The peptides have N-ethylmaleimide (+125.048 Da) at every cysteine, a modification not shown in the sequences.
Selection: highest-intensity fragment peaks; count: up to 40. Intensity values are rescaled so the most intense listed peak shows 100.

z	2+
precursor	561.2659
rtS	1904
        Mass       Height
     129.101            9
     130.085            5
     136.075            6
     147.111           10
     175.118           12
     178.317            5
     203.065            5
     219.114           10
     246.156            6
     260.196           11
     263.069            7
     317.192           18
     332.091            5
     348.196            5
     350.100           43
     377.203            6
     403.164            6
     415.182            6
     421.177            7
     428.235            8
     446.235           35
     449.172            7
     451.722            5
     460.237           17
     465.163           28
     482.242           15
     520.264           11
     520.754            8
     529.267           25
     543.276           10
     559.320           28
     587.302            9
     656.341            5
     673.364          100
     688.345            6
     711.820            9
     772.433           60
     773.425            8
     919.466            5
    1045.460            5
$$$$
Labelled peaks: y1 = 175.118; b2 = 203.065; y2 = 246.156; int DM(ox) = 263.069; y3 = 317.192; b3-H2O = 332.091; b3 = 350.100; a4 = 421.177; y8-CH4SO++ = 428.235; y4 = 446.235; b4 = 449.172; y8-NH3++ = 451.722; y8++ = 460.237; prec-CH4SO++ = 529.267; y5 = 559.320; y6-NH3 = 656.341; y6 = 673.364; y7 = 772.433; y8 = 919.466
What it could be:
  SDM(ox)VNLEAAR [0.99]
PTMs: oxidation on M3
Calculated monoisotopic mass: 1120.5183 Da
Explained intensity: 68%
Bonds covered: 8 of 9
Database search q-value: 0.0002
Observed mass: 1120.517 Da

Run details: The study's record names Yarrowia lipolytica and Rhodotorula toruloides. Recorded for this sample: strain: IFO0880; material: cells; method: label-free data-dependent acquisition, Orbitrap Fusion Lumos. Digestion enzyme: trypsin. Acquired with HCD fragmentation.